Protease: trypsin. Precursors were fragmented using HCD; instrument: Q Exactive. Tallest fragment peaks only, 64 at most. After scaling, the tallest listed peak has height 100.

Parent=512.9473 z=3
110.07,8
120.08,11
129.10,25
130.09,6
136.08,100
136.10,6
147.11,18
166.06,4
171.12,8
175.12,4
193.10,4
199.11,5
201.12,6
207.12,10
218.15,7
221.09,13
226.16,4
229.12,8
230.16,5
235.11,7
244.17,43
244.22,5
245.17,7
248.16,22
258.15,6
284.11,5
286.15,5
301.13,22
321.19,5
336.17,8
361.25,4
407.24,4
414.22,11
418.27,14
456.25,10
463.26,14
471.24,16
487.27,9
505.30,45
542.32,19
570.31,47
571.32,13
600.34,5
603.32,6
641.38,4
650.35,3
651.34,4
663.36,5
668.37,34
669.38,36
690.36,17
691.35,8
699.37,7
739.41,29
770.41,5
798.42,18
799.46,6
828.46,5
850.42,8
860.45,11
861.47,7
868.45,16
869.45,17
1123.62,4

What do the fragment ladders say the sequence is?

With a charge of 3+, the precursor at m/z 512.9473 amounts to 1535.820 Da as a neutral molecule.

y ladder from the C-terminus, baseline water + proton = 19.018:
y1 147.11: +128.09 = K
y2 248.16: +101.05 = T
y3 361.25: +113.09 = L/I
y4 418.27: +57.02 = G
y5 505.30: +87.03 = S
y6 668.37: +163.07 = Y
y7 739.41: +71.04 = A
y8 868.45: +129.04 = E
y? 1123.62: +255.17 = possibly R + V
From the last y ion to the intact peptide (MH+): 413.21 = a stretch that the mass alone does not identify

b-ion series, N-terminus onward, starting at 1.007 (a proton):
b2 301.13: +300.12 = possibly H + Y, or N + W
b3 414.22: +113.09 = L/I
b4 471.24: +57.02 = G
b5 570.31: +99.07 = V
b6 669.38: +99.07 = V
b7 798.42: +129.04 = E
b8 869.45: +71.03 = A

These steps get as far as (300.12 Da)LGVVEAYSGLTK, leaving the gaps open. Mass does not tell L from I, so L stands for either.

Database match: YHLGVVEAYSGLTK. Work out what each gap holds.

The gap of 300.12 is YH, calculated 300.122.
Calculated mass 1535.798 Da; observed 1535.820 Da.

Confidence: secure
Annotated peaks:
immonium H 110.07
y1-H2O 129.10
y1-NH3 130.09
immonium Y 136.08
y1 147.11
int LG 171.12
y4-NH3^2 201.12
int AY-CO 207.12
int VE 229.12
y2-H2O 230.16
int AY 235.11
y2 248.16
int SGL 258.15
b2 301.13
y3 361.25
int HLGV 407.24
b3 414.22
y4 418.27
b4 471.24
y5 505.30
a5 542.32
b5 570.31
a6 641.38
y6-H2O 650.35
y6-NH3 651.34
y6 668.37
b6 669.38
y7 739.41
b7 798.42
y8-H2O 850.42
y8 868.45
b8 869.45
y11 1123.62